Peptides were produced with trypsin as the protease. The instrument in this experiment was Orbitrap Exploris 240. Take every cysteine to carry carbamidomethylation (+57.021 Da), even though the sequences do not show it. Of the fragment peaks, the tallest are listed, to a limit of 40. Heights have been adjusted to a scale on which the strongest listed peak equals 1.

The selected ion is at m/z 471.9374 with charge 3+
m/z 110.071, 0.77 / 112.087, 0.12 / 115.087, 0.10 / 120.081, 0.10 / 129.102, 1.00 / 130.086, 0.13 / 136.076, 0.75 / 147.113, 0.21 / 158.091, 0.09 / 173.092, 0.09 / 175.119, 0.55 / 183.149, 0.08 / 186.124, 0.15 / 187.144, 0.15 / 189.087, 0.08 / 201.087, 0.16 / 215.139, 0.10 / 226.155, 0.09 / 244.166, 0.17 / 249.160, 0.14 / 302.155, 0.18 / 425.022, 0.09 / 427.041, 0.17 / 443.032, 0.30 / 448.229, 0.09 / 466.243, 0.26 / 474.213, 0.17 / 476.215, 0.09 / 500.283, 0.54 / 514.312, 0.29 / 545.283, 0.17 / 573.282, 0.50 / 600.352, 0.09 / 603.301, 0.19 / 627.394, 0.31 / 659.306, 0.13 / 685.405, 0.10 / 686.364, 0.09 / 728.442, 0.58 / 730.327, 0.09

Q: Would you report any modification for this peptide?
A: No, none to report.

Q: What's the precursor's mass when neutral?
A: From (m/z − 1.00728) × 3 we get 1412.790 Da.

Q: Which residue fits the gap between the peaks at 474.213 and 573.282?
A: Difference 99.069, in line with valine (V) (residue mass 99.068).

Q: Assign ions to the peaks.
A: y1 147.113 | y2 244.166 | y4 514.312 | y5 627.394 | y6 728.442 | b2 186.124 | b5 474.213 | b6 573.282 | b7 686.364 | y1-H2O 129.102 | y1-NH3 130.086 | y2-H2O 226.155 | a6 545.283 | imm(R-NH3) 112.087

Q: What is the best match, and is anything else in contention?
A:
  KGCAGVITLNRPK [firm, 99%]

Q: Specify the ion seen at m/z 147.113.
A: The m/z 147.113 peak is y1, meaning the last residue (K), charge 1+.

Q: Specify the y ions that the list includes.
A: y1, y2, y4, y5 and y6.

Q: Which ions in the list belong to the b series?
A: b2, b5, b6 and b7.